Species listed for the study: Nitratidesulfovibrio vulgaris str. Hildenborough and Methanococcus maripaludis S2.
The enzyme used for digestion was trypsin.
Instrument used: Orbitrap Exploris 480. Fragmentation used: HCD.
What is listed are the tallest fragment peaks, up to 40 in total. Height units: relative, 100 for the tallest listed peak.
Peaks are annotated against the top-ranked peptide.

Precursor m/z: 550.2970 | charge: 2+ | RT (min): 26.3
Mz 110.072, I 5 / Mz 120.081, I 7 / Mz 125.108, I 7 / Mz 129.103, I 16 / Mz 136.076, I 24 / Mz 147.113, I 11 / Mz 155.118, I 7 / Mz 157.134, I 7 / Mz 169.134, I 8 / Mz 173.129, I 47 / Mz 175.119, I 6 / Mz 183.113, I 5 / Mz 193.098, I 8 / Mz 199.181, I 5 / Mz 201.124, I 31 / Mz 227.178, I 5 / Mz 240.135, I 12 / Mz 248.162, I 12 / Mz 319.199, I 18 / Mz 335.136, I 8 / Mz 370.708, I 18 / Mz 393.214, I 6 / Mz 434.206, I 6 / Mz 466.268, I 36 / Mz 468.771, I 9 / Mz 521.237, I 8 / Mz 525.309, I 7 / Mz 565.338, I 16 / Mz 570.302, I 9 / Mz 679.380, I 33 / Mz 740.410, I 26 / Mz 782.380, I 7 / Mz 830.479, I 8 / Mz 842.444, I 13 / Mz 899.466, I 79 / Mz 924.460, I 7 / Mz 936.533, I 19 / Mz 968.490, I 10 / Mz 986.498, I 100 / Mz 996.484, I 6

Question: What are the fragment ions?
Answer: 147.113 -> y1; 248.162 -> y2; 319.199 -> y3; 466.268 -> y4; 565.338 -> y5; 679.380 -> y6; 842.444 -> y7; 899.466 -> y8; 986.498 -> y9; 201.124 -> b2; 129.103 -> y1-H2O; 968.490 -> y9-H2O; 183.113 -> b2-H2O; 240.135 -> b3-H2O; 173.129 -> a2; 335.136 -> int(GYN); 434.206 -> int(GYNV); 120.081 -> imm. F; 136.076 -> imm. Y

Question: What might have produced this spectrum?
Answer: LSGYNVFATK [99%]
Likely interfering peptide: LDRGQPDAALILPVPGKDAPR, 4+, precursor 550.56. Ions: 175.119 -> y1; 570.302 -> b5; 740.410 -> y7; 782.380 -> b7; 924.460 -> b9; 936.533 -> y9